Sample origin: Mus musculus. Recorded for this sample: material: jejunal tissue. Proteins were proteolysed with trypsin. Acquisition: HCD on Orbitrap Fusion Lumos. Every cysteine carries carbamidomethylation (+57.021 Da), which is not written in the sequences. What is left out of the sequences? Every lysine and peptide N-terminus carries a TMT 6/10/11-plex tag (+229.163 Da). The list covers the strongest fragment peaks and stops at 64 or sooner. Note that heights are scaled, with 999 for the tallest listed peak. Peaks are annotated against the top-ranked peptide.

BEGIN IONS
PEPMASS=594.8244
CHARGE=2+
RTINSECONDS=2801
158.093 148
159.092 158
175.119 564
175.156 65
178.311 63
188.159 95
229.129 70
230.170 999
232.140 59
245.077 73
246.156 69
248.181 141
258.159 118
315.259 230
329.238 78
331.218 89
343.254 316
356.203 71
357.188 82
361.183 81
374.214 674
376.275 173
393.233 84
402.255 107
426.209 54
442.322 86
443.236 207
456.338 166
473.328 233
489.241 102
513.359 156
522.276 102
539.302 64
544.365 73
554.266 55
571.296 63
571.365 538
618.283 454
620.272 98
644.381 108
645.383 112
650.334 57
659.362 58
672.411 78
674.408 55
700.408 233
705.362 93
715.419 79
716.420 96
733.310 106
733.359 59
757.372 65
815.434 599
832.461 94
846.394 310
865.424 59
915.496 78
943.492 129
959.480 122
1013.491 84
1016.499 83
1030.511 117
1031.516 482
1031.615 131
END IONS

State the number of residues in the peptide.
9 residues.

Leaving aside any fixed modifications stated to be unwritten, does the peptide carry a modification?
No, none.

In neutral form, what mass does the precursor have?
Subtract 1.00728 from the m/z and multiply the result by 2: 1187.634 Da.

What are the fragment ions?
158.093 is y1-NH3+, 175.119 is y1+, 229.129 is y2-NH3+, 230.170 is cleaved tag, 246.156 is y2+, 315.259 is a1+, 343.254 is b1+, 357.188 is y3-H2O+, 456.338 is b2+, 571.365 is b3+, 618.283 is y6+, 733.310 is y7+, 846.394 is y8+, 915.496 is a7+, 943.492 is b7+

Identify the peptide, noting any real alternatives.
LLDADGEAR
Estimated confidence: good

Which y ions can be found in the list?
y1, y2, y6, y7 and y8.

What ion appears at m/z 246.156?
Peak at m/z 246.156, assigned y2+: the last 2 residues (AR), charge 1+.